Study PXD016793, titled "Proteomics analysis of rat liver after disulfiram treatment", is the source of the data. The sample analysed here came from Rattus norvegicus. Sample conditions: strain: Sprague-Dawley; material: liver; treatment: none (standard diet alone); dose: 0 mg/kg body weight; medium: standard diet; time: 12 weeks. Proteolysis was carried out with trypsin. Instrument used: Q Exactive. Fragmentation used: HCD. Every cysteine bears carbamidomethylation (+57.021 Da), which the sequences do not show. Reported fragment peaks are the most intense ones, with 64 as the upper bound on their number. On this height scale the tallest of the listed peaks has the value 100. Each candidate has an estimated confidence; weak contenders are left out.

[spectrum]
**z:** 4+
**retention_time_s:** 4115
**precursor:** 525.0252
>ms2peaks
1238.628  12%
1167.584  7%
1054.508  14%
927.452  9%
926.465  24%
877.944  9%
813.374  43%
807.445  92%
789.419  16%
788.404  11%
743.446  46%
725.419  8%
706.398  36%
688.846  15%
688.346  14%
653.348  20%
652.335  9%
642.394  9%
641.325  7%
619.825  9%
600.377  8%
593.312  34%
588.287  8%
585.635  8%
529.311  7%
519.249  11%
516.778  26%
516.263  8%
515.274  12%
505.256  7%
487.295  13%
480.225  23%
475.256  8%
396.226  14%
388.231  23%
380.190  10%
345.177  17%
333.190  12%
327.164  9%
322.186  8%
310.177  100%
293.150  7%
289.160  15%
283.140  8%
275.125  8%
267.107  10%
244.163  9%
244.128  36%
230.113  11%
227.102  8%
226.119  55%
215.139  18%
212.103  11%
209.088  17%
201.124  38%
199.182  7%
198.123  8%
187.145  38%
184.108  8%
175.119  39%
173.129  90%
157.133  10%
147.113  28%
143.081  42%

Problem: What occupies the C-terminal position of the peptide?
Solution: R, that is, arginine.

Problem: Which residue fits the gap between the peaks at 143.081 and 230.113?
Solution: The residue matching the gap of 87.032 is serine (S), residue mass 87.032.

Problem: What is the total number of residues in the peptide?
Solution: The peptide has 18 residues.

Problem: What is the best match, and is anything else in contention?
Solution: AASLLEHHAIQLCQHVNR
ID confidence: near certain

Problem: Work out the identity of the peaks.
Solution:
143.081	b2
175.119	y1
212.103	b3-H2O
230.113	b3
289.160	y2
322.186	internal-HAI
380.190	internal-LEH
388.231	y3
519.249	y8-NH3++
585.635	y14+++
619.825	y10++
652.335	y16+++
653.348	y5
688.346	y11++
688.846	y11++ isotope
813.374	y6
877.944	y14++
926.465	y7
1054.508	y8
1167.584	y9
1238.628	y10

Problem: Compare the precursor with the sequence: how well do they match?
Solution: That is an error of +0.9 ppm, since the calculated m/z is 525.0247.

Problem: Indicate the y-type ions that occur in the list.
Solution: y1, y2, y3, y5, y6, y7, y8, y9, y10, y11, y14 and y16.